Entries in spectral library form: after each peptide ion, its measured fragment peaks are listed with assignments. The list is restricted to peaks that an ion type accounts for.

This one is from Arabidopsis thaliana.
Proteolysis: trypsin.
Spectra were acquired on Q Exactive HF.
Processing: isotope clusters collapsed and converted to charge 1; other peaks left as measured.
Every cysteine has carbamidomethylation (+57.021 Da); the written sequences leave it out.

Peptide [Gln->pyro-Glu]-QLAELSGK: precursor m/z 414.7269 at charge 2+
84.045 7 a(1)
84.082 9 K-NH3 immonium
86.097 100 L/I immonium
102.055 24 E immonium
129.102 19 y(1)-H2O
130.086 7 y(1)-NH3
147.112 16 y(1)
173.091 13 int(AE-CO)
173.128 6 int(LS-CO)
186.124 6 y(2)-H2O
197.128 75 a(2)
201.087 58 int(AE)
201.122 3 int(LS)
204.134 39 y(2)
225.123 17 b(2)
268.165 15 a(3)
291.166 78 y(3)
293.663 6 y(6)-H2O²⁺
296.160 21 b(3)
302.667 8 y(6)²⁺
386.238 3 y(4)-H2O
397.209 2 a(4)
404.250 83 y(4)
425.202 8 b(4)
515.283 14 y(5)-H2O
533.292 28 y(5)
586.316 2 y(6)-H2O
604.329 27 y(6)
Probability: 99%

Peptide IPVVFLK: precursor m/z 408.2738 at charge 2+
70.066 16 P immonium
72.081 3 V immonium
84.081 2 K-NH3 immonium
86.097 50 L/I immonium
120.081 3 F immonium
129.102 5 y(1)-H2O
130.087 3 y(1)-NH3
147.113 7 y(1)
169.133 11 int(PV-CO)
183.149 6 a(2)
197.128 9 int(PV)
211.144 4 b(2)
260.196 3 y(2)
296.197 5 int(PVV)
346.212 2 int(VVF)
443.264 5 int(PVVF)
506.333 12 y(4)
528.352 2 a(5)
556.349 2 b(5)
605.400 10 y(5)
702.454 100 y(6)
Probability: 98%

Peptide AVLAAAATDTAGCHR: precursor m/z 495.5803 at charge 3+
115.087 12 int(AA-CO)
143.082 25 int(AA)
143.118 100 a(2)
145.097 7 int(AT-CO)
157.134 23 int(LA-CO)
171.113 67 b(2)
173.092 7 int(AT)
175.119 13 y(1)
185.128 35 int(LA)
185.165 7 int(VL-CO)
213.160 4 int(VL)
214.119 31 int(AAA)
217.083 5 int(TD)
244.131 4 int(AAT)
256.164 32 int(LAA)
284.197 25 b(3)
285.156 13 int(AAAA)
312.181 9 y(2)
315.165 6 int(AAAT)
327.202 16 int(LAAA)
355.233 6 b(4)
408.674 5 y(7)²⁺
472.207 4 y(3)
529.230 30 y(4)
600.267 26 y(5)
648.808 4 y(13)-H2O²⁺
701.315 48 y(6)
816.339 39 y(7)
899.377 15 y(8)-H2O
917.389 91 y(8)
970.416 15 y(9)-H2O
988.423 34 y(9)
1041.452 9 y(10)-H2O
1059.462 58 y(10)
1112.490 14 y(11)-H2O
1130.500 59 y(11)
1183.523 9 y(12)-H2O
1201.534 51 y(12)
1314.620 24 y(13)
Probability: 99%

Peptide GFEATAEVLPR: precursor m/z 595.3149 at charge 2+
84.045 5 E-H2O immonium
86.097 29 L/I immonium
102.055 11 E immonium
120.081 72 F immonium
173.092 11 int(AT)
175.120 12 y(1)
177.102 100 a(2)
201.087 10 int(EA)
205.097 79 b(2)
255.145 7 y(2)-NH3
272.171 37 y(2)
277.117 5 int(FE)
284.124 6 int(EAT-H2O)
302.134 5 int(EAT)
334.139 33 b(3)
348.154 6 int(FEA)
385.255 26 y(3)
405.174 7 b(4)
419.743 6 y(8)-H2O²⁺
484.324 29 y(4)
488.214 6 b(5)-H2O
559.248 4 b(6)-H2O
613.367 41 y(5)
684.404 55 y(6)
785.455 58 y(7)
838.477 8 y(8)-H2O
856.493 53 y(8)
967.520 12 y(9)-H2O
985.530 32 y(9)
Probability: 99%